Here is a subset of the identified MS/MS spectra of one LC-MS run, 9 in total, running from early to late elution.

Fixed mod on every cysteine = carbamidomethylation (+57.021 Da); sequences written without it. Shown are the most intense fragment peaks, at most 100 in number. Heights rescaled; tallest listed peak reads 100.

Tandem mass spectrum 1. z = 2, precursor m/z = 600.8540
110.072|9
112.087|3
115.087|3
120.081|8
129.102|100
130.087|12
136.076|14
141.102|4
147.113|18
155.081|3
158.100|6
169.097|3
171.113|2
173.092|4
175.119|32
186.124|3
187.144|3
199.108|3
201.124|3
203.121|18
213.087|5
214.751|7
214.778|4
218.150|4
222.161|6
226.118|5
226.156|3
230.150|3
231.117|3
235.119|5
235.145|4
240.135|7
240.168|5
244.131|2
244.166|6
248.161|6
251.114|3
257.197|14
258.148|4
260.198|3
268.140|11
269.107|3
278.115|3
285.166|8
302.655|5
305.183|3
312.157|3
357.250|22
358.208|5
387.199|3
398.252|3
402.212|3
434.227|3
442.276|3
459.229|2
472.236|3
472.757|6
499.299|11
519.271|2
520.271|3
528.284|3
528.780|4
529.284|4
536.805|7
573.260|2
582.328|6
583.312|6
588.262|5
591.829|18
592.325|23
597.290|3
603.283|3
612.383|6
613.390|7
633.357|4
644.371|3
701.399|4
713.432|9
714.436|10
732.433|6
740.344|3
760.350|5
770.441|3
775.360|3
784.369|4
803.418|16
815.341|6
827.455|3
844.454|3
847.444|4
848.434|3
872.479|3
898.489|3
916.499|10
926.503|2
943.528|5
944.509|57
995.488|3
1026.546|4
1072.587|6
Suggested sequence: KKPDVFEPLK, very strong
Molecular formula: C57H93N13O15
Mass error: +1.7 ppm
Cleavages seen: 9 of 9
From protein: Carbonic anhydrase (LOC100834303, A0A0Q3GCH7)
Position in protein: 96-105
Fragment assignments: y1 +K 147.113 | y2 +L 260.198 | y3 +P 357.250 | y5 +FE 633.357 | y6 +V 732.433 | y7 +D 847.444 | y8 +P 944.509 | y8^2 472.757 | y9^2 +K 536.805 | b2 +KK 257.197 | b6^2 358.208 | b7 +E 844.454 | y1-18 129.102 | y1-17 130.087 | y8-18 926.503 | y9-17^2 528.284 | b2-17 240.168 | int(PDV) 312.157 | Imm-F 120.081

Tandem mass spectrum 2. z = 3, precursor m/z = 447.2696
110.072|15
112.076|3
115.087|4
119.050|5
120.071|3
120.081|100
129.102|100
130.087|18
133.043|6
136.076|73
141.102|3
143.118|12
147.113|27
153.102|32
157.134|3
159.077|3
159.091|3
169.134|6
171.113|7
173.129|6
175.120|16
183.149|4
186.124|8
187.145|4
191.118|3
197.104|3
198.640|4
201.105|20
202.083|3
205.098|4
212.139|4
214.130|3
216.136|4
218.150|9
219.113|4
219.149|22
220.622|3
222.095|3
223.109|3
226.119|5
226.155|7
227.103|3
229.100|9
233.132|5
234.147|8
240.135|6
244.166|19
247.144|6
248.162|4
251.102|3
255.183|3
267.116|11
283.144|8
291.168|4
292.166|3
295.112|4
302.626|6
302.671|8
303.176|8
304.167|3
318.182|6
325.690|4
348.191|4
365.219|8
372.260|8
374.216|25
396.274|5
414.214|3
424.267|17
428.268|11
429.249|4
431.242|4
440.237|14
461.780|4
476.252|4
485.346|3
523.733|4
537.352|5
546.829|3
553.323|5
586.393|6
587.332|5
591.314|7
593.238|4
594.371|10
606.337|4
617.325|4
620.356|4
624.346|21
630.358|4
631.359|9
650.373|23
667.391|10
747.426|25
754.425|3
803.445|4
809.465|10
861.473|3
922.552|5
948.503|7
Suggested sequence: VFGIIGKPVGHSK as its M+1 isotope, very strong
Molecular formula: C63H103N17O15
Cleavages seen: 8 of 12
From protein: shikimate dehydrogenase (NADP(+)) (LOC100830448, A0A0Q3EJC2)
Position in protein: 257-269
Fragment assignments: y1 +K 147.113 | y2 +S 234.147 | y6 624.346 | y8 +GK 809.465 | y9 +I 922.552 | y9^2 461.780 | y11^2 +GI 546.829 | y12^2 +F 620.356 | b2 +VF 247.144 | b3 +G 304.167 | b11^2 553.323 | y1-18 129.102 | y1-17 130.087 | y2-18 216.136 | y6-18 606.337 | a2 219.149 | int(FGI) 318.182 | Imm-H 110.072 | Imm-F 120.081

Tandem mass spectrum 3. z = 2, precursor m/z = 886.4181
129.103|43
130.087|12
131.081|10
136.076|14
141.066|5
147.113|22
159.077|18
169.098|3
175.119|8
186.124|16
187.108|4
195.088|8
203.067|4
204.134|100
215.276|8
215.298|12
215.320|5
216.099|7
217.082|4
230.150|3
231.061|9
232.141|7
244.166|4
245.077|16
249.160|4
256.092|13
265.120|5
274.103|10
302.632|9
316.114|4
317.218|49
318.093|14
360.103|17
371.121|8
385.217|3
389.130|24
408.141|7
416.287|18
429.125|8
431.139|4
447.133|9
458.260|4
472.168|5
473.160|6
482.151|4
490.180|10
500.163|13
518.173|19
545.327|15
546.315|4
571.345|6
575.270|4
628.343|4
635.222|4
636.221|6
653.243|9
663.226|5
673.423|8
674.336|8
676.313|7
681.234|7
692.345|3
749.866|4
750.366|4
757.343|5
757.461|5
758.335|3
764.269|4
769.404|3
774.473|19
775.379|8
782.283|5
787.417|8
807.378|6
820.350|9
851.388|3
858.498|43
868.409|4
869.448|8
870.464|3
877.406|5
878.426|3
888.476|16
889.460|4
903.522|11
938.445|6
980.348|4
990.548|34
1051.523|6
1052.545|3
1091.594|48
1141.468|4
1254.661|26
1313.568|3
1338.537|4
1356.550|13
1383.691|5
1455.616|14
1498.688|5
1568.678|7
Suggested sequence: ASDDEYTSETKEVIGK, very strong
Molecular formula: C74H118N18O32
Mass error: +3.2 ppm
Cleavages seen: 14 of 15
From protein: Photosystem II repair protein PSB27-H1, chloroplastic (LOC100827920, I1H5S8)
Position in protein: 68-83
Fragment assignments: y1 +K 147.113 | y2 +G 204.134 | y3 +I 317.218 | y4 +V 416.287 | y5 +E 545.327 | y6 +K 673.423 | y7 +T 774.473 | y8 +E 903.522 | y9 +S 990.548 | y10 +T 1091.594 | y11 +Y 1254.661 | y12 +E 1383.691 | y12^2 692.345 | y13^2 +D 749.866 | y14^2 +D 807.378 | b2 +AS 159.077 | b3 +D 274.103 | b4 +D 389.130 | b5 +E 518.173 | b6 +Y 681.234 | b7 +T 782.283 | b12 1356.550 | b13 +V 1455.616 | b14 +I 1568.678 | y1-18 129.103 | y1-17 130.087 | y2-18 186.124 | y2-17 187.108 | b2-18 141.066 | b3-18 256.092 | b4-18 371.121 | b5-18 500.163 | b6-18 663.226 | b7-18 764.269 | b9-18 980.348 | b12-18 1338.537 | a2 131.081 | a5 490.180 | a6 653.243 | p-18^2 877.406 | int(SD) 203.067 | int(SE) 217.082 | int(TK) 230.150 | int(DD) 231.061 | int(DE) 245.077 | int(YT) 265.120 | int(SDD) 318.093 | int(DDE) 360.103 | int(DEY) 408.141 | int(SDDE) 447.133 | int(TKEV) 458.260 | Imm-Y 136.076 | y13^2 M+1 750.366

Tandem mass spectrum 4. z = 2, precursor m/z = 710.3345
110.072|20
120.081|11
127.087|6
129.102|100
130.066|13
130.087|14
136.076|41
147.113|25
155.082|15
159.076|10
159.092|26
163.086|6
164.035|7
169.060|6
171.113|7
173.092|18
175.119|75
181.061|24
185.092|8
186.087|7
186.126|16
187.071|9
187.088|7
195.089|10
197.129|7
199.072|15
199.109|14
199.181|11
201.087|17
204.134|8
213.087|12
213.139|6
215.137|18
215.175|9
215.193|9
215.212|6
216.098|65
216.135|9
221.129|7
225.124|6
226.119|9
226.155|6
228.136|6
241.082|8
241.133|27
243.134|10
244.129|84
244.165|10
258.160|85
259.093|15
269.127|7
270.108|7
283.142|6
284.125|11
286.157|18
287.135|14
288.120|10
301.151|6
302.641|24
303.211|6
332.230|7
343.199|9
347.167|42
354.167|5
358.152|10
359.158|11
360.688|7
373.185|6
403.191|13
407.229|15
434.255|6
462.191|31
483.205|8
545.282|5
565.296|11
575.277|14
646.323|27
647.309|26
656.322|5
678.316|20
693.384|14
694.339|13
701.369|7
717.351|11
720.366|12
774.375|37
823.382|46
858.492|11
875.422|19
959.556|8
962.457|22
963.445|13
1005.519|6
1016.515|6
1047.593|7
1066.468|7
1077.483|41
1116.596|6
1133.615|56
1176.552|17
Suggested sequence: SGVVDSTGAAIN[Deamidated]GDR, strong
Molecular formula: C56H94N18O25
Mass error: -6.5 ppm
Cleavages seen: 10 of 14
From protein: phosphoglucomutase (alpha-D-glucose-1,6-bisphosphate-dependent) (LOC100828045, A0A0Q3K268)
Position in protein: 383-397
Fragment assignments: y1 +R 175.119 | y3 +GD 347.167 | y4 +N[Deamidated] 462.191 | y5 +I 575.277 | y6 +A 646.323 | y7 +A 717.351 | y9 +TG 875.422 | y10 +S 962.457 | y11 +D 1077.483 | y12 +V 1176.552 | b3 +SGV 244.129 | b4 +V 343.199 | b3-18 226.119 | a3 216.135 | int(TGAA) 301.151

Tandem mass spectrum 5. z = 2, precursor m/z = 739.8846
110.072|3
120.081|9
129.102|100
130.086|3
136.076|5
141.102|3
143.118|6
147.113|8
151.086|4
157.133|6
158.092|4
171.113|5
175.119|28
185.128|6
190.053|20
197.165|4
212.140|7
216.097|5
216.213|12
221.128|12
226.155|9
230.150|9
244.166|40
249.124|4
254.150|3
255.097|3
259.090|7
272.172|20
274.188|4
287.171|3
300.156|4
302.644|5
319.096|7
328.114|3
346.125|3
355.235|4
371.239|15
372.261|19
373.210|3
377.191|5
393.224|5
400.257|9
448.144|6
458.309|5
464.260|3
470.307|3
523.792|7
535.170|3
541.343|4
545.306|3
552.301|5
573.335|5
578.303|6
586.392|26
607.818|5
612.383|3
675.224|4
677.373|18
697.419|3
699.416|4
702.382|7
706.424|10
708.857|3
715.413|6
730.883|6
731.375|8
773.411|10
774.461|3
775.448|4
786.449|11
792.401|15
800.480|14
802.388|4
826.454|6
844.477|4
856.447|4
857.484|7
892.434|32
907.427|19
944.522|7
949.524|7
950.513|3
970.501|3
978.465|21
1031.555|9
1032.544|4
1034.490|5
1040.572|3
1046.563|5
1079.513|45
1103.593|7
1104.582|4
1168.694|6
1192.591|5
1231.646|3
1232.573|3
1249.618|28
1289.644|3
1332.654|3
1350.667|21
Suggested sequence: KTGITADDVNAAFR, very strong
Molecular formula: C63H103N19O22
Mass error: +1.4 ppm
Cleavages seen: 12 of 13
From protein: Glyceraldehyde-3-phosphate dehydrogenase (LOC100829538, A0A0Q3LKL4)
Position in protein: 332-345
Fragment assignments: y1 +R 175.119 | y3 +AF 393.224 | y4 +A 464.260 | y5 +N 578.303 | y6 +V 677.373 | y7 +D 792.401 | y8 +D 907.427 | y9 +A 978.465 | y10 +T 1079.513 | y11 +I 1192.591 | y12 +G 1249.618 | y13 +T 1350.667 | b2 +KT 230.150 | b3 +G 287.171 | b4 +I 400.257 | b8 802.388 | y1-17 158.092 | y13-18 1332.654 | b2-18 212.140 | a4 372.261 | p-18^2 730.883 | p-17^2 731.375 | int(TGIT) 373.210 | Imm-F 120.081

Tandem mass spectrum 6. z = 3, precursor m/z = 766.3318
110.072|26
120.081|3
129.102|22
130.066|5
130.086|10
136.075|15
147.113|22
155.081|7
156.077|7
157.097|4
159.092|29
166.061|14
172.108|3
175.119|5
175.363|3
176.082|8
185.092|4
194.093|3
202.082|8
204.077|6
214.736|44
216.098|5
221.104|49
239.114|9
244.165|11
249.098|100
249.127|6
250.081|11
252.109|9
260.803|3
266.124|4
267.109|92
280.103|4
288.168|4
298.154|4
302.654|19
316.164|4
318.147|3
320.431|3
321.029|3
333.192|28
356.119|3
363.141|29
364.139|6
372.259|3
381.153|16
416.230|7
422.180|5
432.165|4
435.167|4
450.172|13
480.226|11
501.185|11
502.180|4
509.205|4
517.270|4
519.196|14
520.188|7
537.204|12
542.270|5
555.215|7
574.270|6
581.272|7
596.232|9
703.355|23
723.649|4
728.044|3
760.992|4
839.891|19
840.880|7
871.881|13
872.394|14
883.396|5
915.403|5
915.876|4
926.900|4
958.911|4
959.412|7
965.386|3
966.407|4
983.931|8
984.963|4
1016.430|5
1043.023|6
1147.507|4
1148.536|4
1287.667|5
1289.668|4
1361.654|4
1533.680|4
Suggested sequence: EHNSSPGYYDGRYW[Trp->Kynurenin]TM[Oxidation]WK, strong
Molecular formula: C103H137N27O32S
Mass error: +4.0 ppm
Cleavages seen: 9 of 17
Fragment assignments: y1 +K 147.113 | y2 +W 333.192 | y3 +M[Oxidation] 480.226 | y4 +T 581.272 | y8^2 574.270 | y13^2 871.881 | y14^2 +S 915.403 | y15^2 +S 958.911 | b2 +EH 267.109 | b3 +N 381.153 | b5 +SS 555.215 | y1-18 129.102 | y1-17 130.086 | y2-17 316.164 | y3-64 416.230 | y8-64^2 542.270 | y13-64^2 839.891 | y14-64^2 883.396 | b2-18 249.098 | b3-18 363.141 | b4-18 450.172 | b5-18 537.204 | b9-18^2 509.205 | a2 239.114 | int(PG) 155.081 | int(SP-28) 157.097 | int(SP) 185.092 | int(NS) 202.082 | int(HN) 252.109 | int(TM[Oxidation]W) 435.167 | int(PGYYD) 596.232 | Imm-H 110.072 | Imm-Y 136.075 | Imm-W 159.092 | y15^2 M+1 959.412

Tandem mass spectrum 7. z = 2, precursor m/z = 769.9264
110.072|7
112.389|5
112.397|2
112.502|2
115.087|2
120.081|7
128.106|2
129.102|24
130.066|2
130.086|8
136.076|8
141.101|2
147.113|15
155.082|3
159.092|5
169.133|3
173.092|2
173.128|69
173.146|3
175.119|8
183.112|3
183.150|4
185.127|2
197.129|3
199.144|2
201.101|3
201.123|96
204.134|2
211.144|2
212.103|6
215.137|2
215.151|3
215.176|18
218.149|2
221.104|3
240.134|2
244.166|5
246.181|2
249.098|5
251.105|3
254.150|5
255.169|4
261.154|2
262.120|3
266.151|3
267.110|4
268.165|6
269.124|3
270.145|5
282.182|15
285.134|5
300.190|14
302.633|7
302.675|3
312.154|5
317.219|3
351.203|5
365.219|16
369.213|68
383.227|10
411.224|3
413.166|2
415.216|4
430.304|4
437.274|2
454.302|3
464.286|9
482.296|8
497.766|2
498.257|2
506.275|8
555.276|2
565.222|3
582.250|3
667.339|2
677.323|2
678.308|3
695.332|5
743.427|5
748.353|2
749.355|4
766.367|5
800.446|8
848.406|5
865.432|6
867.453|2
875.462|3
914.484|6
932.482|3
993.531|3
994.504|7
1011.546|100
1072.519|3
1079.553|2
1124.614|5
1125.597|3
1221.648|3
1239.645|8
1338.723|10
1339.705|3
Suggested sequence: TVVS[Formyl]IPNGPSELAVK, strong
Molecular formula: C68H115N17O23
Mass error: +2.0 ppm
Cleavages seen: 11 of 14
From protein: Fructose-bisphosphate aldolase (LOC100836194, I1IN47)
Position in protein: 178-192
Fragment assignments: y1 +K 147.113 | y2 +V 246.181 | y3 +A 317.219 | y4 +L 430.304 | y7 +PSE 743.427 | y8 +G 800.446 | y9 +N 914.484 | y10 +P 1011.546 | y10^2 506.275 | y11 +I 1124.614 | y12 +S[Formyl] 1239.645 | y13 +V 1338.723 | b2 +TV 201.123 | b3 +V 300.190 | b4 +S[Formyl] 415.216 | y1-18 129.102 | y1-17 130.086 | y10-18 993.531 | y10-17 994.504 | y10-17^2 497.766 | y12-18 1221.648 | b2-18 183.112 | b3-18 282.182 | b9-18 875.462 | a2 173.128 | int(GP) 155.082 | int(IP-28) 183.150 | int(LA) 185.127 | int(VV) 199.144 | int(IP) 211.144 | int(PN) 212.103 | int(PNG) 269.124 | int(PSELA) 498.257 | int(PNGPSE) 582.250

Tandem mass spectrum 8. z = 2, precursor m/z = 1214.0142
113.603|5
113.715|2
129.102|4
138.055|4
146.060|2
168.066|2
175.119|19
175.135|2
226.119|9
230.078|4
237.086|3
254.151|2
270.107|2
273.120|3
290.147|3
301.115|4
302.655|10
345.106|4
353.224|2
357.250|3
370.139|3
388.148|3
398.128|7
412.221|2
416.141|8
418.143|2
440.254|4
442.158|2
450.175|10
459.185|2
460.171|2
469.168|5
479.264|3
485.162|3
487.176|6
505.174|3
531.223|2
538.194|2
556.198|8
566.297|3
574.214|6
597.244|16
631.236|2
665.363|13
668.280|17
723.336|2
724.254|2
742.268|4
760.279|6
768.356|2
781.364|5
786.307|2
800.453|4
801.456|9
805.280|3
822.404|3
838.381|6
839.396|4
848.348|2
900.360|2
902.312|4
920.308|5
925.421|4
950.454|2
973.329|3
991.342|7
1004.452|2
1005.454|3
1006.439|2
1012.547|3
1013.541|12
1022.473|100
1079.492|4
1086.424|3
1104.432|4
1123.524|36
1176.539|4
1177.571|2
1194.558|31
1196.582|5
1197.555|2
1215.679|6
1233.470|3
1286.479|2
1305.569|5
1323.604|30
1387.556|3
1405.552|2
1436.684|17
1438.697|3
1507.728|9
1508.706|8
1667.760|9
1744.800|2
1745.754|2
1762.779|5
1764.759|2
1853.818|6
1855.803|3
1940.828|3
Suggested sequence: ADGGDASGECALEATPSGLAFCDR, very strong
Molecular formula: C97H151N29O40S2
Mass error: +1.0 ppm
Cleavages seen: 20 of 23
From protein: peptidylprolyl isomerase (LOC100833134, I1GVV4)
Position in protein: 80-103
Fragment assignments: y1 +R 175.119 | y2 +D 290.147 | y3 +C 450.175 | y4 +F 597.244 | y5 +A 668.280 | y6 +L 781.364 | y7 +G 838.381 | y8 +S 925.421 | y9 +P 1022.473 | y10 +T 1123.524 | y11 +A 1194.558 | y12 +E 1323.604 | y13 +L 1436.684 | y14 +A 1507.728 | y15 +C 1667.760 | y17 +GE 1853.818 | y18 +S 1940.828 | y19^2 +A 1006.439 | b4 301.115 | b5 +D 416.141 | b6 +A 487.176 | b7 +S 574.214 | b8 +G 631.236 | b9 +E 760.279 | b10 +C 920.308 | b11 +A 991.342 | b12 +L 1104.432 | b13 +E 1233.470 | b15 +AT 1405.552 | y2-17 273.120 | y9-18 1004.452 | y9-17 1005.454 | y11-18 1176.539 | y12-18 1305.569 | b5-18 398.128 | b6-18 469.168 | b7-18 556.198 | b9-18 742.268 | b11-18 973.329 | b12-18 1086.424 | b14-18 1286.479 | b15-18 1387.556 | a5 388.148 | a6 459.185 | int(DGG) 230.078 | int(DGGD) 345.106

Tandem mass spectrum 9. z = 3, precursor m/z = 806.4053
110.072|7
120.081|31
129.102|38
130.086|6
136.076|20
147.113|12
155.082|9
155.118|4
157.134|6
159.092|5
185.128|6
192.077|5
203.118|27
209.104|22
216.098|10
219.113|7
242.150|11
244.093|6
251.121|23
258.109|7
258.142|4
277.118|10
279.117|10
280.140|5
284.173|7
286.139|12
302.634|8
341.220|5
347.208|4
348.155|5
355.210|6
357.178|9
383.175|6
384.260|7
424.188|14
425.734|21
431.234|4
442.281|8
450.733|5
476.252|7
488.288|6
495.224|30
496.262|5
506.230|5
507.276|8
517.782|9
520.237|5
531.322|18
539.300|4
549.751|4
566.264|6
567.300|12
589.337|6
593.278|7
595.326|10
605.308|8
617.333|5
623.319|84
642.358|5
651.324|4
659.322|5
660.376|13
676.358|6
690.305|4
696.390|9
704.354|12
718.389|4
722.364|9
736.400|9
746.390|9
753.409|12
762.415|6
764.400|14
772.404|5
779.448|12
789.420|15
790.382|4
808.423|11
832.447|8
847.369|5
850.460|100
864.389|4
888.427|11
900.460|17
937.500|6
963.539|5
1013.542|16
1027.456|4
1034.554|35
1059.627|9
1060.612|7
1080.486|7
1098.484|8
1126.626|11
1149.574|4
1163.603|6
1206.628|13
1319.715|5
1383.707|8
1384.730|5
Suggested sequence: FMTNVN[Deamidated]GVYAIGDAIPGPMLAHK, strong
Molecular formula: C109H169N27O31S2
Mass error: +0.9 ppm
Cleavages seen: 13 of 22
From protein: Dihydrolipoyl dehydrogenase (LOC100823154, I1HF32)
Position in protein: 338-360
Fragment assignments: y1 +K 147.113 | y2 +H 284.173 | y3 +A 355.210 | y6 +PML 696.390 | y7 +G 753.409 | y8 +P 850.460 | y8^2 425.734 | y9 +I 963.539 | y12 +GDA 1206.628 | y13 +I 1319.715 | b2 +FM 279.117 | b5 +TNV 593.278 | b8 +N[Deamidated]GV 864.389 | b9 +Y 1027.456 | b10 +A 1098.484 | y1-18 129.102 | y1-17 130.086 | b8-17 847.369 | b10-18 1080.486 | a2 251.121 | int(AIG) 242.150 | int(GDA) 244.093 | int(IGD) 286.139 | int(AIGD) 357.178 | int(PGPM) 383.175 | int(PGPML) 496.262 | int(PGPMLA) 567.300 | Imm-H 110.072 | Imm-F 120.081 | Imm-Y 136.076

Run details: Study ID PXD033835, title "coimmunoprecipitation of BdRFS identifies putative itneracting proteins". The sample material stems from Brachypodium distachyon. The sample: material: leaf; health: healthy; extract: co-immunoprecipitation eluate, in-gel trypsin digest. Digested with trypsin. Setup: Q Exactive HF, HCD.